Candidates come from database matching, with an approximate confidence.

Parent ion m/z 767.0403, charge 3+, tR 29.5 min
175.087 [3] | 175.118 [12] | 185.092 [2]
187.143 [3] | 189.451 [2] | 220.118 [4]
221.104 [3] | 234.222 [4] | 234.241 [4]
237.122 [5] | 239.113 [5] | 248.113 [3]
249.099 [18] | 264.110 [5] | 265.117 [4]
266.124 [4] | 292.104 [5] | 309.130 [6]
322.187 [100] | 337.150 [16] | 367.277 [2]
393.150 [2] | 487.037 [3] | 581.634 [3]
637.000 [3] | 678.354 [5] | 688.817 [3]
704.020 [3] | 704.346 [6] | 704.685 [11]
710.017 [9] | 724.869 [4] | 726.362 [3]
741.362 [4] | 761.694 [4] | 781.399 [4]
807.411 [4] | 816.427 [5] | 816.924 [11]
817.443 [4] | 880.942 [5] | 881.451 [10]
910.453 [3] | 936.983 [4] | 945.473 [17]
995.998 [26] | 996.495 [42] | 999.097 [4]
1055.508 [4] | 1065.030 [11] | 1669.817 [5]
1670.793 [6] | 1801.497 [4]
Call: (carb)-QHTEEAIRQQEVEQLDFR (confidence 90%)
Elemental formula: C96H151N31O35
Calculated monoisotopic mass: 2298.0989 Da
Explained intensity: 57%
Cleavages seen: 9 of 17
Protein: Myosin light chain kinase, smooth muscle (MYLK, Q15746)
Taxon: Homo sapiens
Neutral mass: 2298.099 Da
Residues the ladder does not order: A6-V12, Q14-D16
Peaks accounted for:
175.087 [3] <?> | 175.118 [12] <y1> | 185.092 [2] <?>
187.143 [3] <?> | 189.451 [2] <?> | 220.118 [4] <?>
221.104 [3] <int(HT-H2O)> | 234.222 [4] <?> | 234.241 [4] <?>
237.122 [5] <?> | 239.113 [5] <int(HT)> | 248.113 [3] <?>
249.099 [18] <?> | 264.110 [5] <?> | 265.117 [4] <?>
266.124 [4] <?> | 292.104 [5] <b2-NH3> | 309.130 [6] <b2>
322.187 [100] <y2> | 337.150 [16] <?> | 367.277 [2] <?>
393.150 [2] <b3-NH3> | 487.037 [3] <?> | 581.634 [3] <?>
637.000 [3] <?> | 678.354 [5] <y5> | 688.817 [3] <b11-NH3(2+)>
704.020 [3] <?> | 704.346 [6] <?> | 704.685 [11] <?>
710.017 [9] <y17(3+)> | 724.869 [4] <?> | 726.362 [3] <?>
741.362 [4] <?> | 761.694 [4] <?> | 781.399 [4] <?>
807.411 [4] <y6> | 816.427 [5] <y13(2+)> | 816.924 [11] <?>
817.443 [4] <?> | 880.942 [5] <y14(2+)> | 881.451 [10] <?>
910.453 [3] <?> | 936.983 [4] <?> | 945.473 [17] <y15(2+)>
995.998 [26] <y16(2+)> | 996.495 [42] <y16(2+) M+1> | 999.097 [4] <?>
1055.508 [4] <y17-H2O(2+)> | 1065.030 [11] <?> | 1669.817 [5] <?>
1670.793 [6] <?> | 1801.497 [4] <?>

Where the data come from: Source organism: Homo sapiens. Sample details: material: lung tissue; clinical group: adjacent non-tumor lung; method: label-free LC-MS/MS, Q Exactive, basic reversed-phase fractionation; fraction: bRPLC fraction 04. Cleaved with trypsin. Fragmentation mode: HCD.